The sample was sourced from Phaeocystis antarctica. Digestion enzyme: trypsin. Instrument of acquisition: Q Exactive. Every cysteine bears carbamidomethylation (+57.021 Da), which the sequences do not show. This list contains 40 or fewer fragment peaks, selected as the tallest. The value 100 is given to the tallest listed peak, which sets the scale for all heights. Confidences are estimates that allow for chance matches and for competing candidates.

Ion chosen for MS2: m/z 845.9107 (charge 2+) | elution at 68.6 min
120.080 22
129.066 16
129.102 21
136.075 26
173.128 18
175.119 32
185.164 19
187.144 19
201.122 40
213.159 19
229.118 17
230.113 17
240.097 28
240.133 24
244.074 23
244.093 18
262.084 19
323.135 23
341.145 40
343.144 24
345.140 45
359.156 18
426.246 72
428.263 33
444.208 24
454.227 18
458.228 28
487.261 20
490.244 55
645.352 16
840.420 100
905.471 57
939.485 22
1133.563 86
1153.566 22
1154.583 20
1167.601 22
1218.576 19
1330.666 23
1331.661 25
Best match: CTVYDLVPAEDGVPR, 99%
Calculated mass: 1689.8032 Da
Error: +2.1 ppm
Protein's organism: Phaeocystis antarctica
Precursor neutral mass: 1689.807 Da
Stretches of unproven order: C1-T2, D5-L6, P8-D11, G12-P14
Annotation: y8 (840.42), y4 (428.26), y1 (175.12), Y immonium (136.08), y12 iso1 (1331.66), b3-H2O (343.14), y12 (1330.67), b2-H2O (244.07), y11 (1167.60), y9 (939.49), b2 (262.08)